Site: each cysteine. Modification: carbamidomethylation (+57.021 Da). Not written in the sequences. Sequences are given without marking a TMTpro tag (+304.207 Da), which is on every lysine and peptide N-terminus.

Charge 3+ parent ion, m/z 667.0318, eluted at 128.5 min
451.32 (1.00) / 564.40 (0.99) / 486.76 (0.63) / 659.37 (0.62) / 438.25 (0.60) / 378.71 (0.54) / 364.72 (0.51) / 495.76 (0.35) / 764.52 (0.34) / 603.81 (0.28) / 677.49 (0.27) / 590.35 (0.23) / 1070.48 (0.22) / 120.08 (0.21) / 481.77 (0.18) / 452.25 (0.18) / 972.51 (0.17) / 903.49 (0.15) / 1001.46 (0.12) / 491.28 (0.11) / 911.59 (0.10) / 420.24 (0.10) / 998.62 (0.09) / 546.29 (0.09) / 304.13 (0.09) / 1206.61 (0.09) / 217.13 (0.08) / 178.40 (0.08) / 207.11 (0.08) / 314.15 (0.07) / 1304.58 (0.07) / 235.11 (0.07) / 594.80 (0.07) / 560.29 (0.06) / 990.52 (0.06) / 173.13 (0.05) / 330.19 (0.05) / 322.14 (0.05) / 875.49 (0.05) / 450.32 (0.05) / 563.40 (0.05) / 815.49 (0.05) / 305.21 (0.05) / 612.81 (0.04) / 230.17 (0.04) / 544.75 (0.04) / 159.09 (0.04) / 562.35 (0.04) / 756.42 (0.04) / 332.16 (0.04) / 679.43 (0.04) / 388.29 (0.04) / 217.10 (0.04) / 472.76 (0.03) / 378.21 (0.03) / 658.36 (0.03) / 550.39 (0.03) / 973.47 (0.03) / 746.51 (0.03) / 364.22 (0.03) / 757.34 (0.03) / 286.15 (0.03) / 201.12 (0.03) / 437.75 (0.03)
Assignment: DAVS[Phospho]PFSFSLLK (99%)
PTMs: phosphorylation on S4 | Molecular formula: C78[13C]14H146N15[15N]4O27P | Explained intensity: 54% | Bond coverage: 10 of 11 | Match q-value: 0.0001 | Protein match: Serine/threonine-protein phosphatase 6 regulatory ankyrin repeat subunit C (ANKRD52, Q8NB46) | Measured neutral mass: 1998.074 Da
Labelled peaks: 120.08 -> immonium F, 173.13 -> SL-CO internal, 201.12 -> SL internal, 207.11 -> FS-CO internal, 217.10 -> FS-H2O internal, 235.11 -> FS internal, 304.13 -> SFS-H2O internal, 305.21 -> tag ion, 314.15 -> PFS-H2O internal, 322.14 -> SFS internal, 332.16 -> PFS internal, 420.24 -> b1, 451.32 -> y1, 491.28 -> b2, 562.35 -> a3, 564.40 -> y2, 590.35 -> b3, 659.37 -> b4-H3PO4, 677.49 -> y3, 746.51 -> y4-H2O, 756.42 -> b5-H3PO4, 757.34 -> b4, 764.52 -> y4, 903.49 -> b6-H3PO4, 911.59 -> y5, 973.47 -> a6, 990.52 -> b7-H3PO4, 998.62 -> y6, 1001.46 -> b6, 1070.48 -> b7-H2O, 1304.58 -> b9-H2O

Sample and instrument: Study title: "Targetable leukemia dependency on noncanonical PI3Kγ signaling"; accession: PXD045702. The biological source of the sample is Homo sapiens. For digestion, trypsin was used. The measurements used Orbitrap Fusion Lumos as the mass spectrometer and HCD for fragmentation.